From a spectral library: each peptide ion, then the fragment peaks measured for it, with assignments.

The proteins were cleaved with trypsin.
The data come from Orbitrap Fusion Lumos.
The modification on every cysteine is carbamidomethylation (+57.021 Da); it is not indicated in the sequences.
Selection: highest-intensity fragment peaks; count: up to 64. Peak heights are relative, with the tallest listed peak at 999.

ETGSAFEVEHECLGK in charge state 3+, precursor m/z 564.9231
102.055 67 a1
110.071 79 Imm-H
115.087 108
117.066 120
120.081 201 Imm-F
129.102 98 y1-H2O
131.081 72
140.070 219
147.113 82 y1
159.091 99
175.119 173
178.190 75
185.092 197
186.123 95 y2-H2O
191.119 94
195.076 160
198.087 92
198.124 85
203.102 75 a2
204.134 182 y2
213.086 148 b2-H2O
219.112 111
226.118 176
228.098 126 internal-TGS-H2O
246.108 88 internal-TGS
249.122 104
255.134 71
272.135 118
277.117 197
289.161 133
303.130 171
310.174 62
329.145 70
339.129 304
343.170 98
357.142 91 b4-H2O
360.198 999
372.180 78 y6 2+
388.216 66
410.166 84
416.213 89
473.283 235
477.248 74 y4
514.187 67
542.174 111
547.725 60
556.244 90
556.734 76
585.224 496
588.306 92
606.286 161 y5
625.284 86
657.207 832
742.301 98
743.348 262 y6
787.369 74
872.393 316 y7
971.462 577 y8
1082.493 167 y9-H2O
1100.499 511 y9
1247.570 690 y10
1318.606 458 y11
1405.636 158 y12
1462.664 239 y13
Reliability: high